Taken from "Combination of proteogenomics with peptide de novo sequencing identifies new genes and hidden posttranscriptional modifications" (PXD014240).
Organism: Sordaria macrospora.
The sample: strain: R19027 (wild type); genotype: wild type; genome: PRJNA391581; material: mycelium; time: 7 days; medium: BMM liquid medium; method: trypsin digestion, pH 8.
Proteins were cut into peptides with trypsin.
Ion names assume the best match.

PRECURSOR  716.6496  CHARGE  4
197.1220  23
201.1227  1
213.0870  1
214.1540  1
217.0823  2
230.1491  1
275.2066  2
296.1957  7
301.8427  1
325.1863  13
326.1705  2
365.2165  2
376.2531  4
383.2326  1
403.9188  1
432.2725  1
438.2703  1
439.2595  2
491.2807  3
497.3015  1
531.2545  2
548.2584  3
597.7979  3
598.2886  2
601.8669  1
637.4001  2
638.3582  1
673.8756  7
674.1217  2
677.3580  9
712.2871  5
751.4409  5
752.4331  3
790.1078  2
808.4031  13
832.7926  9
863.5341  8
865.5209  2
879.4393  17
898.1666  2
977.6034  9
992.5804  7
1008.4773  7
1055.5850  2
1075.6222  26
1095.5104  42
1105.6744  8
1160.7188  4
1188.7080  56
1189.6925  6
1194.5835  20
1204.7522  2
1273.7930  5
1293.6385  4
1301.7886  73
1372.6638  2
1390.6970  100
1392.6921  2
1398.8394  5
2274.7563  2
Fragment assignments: 275.2066 = y2 +KK, 376.2531 = y3 +T, 491.2807 = y4 +D, 677.3580 = y5 +W, 808.4031 = y6 +M, 879.4393 = y7 +A, 1008.4773 = y8 +E, 1095.5104 = y9 +S, 548.2584 = y9(2+), 1194.5835 = y10 +V, 597.7979 = y10(2+), 1293.6385 = y11 +V, 1390.6970 = y12 +P, 213.0870 = int PD, 217.0823 = int SE, 230.1491 = int TK, 296.1957 = int PVV, 325.1863 = int PVQ, 326.1705 = int PDL, 438.2703 = int PVQL, 531.2545 = int WDTK
Assignment: TAPVQLGLRVPDLIPVVSEAMWDTKK
ID confidence: fairly high, 90%
Theoretical neutral mass: 2862.5677 Da | Precursor error: +0.5 ppm | Cleavages seen: 11 of 25 | Species: Sordaria macrospora | Residues whose order the peaks leave open: T1-I14